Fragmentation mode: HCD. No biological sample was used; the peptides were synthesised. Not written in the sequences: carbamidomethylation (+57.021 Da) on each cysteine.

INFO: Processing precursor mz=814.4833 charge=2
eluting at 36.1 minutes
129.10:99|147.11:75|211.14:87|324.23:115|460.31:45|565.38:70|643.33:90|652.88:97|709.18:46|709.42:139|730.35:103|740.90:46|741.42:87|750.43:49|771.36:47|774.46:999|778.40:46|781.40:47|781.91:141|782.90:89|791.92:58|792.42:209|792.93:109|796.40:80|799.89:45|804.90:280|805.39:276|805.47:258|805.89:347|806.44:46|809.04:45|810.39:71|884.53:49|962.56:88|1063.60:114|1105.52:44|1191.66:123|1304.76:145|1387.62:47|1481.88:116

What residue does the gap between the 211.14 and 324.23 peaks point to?
It works out to 113.09, which fits leucine or isoleucine (L/I) (residue mass 113.08).

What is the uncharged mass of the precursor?
1626.952 Da, from (m/z − 1.00728) × 2.

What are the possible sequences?
PLILQTTSGEKSLIK
Estimated confidence: 99%

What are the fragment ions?
129.10: y1-H2O
147.11: y1
211.14: b2
324.23: b3
460.31: y4
565.38: b5
652.88: y12++
709.42: y13++
750.43: b7-NH3
805.47: precursor-H2O++
962.56: y9
1063.60: y10
1191.66: y11
1304.76: y12
1481.88: b14

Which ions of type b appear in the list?
b2, b3, b5 and b14.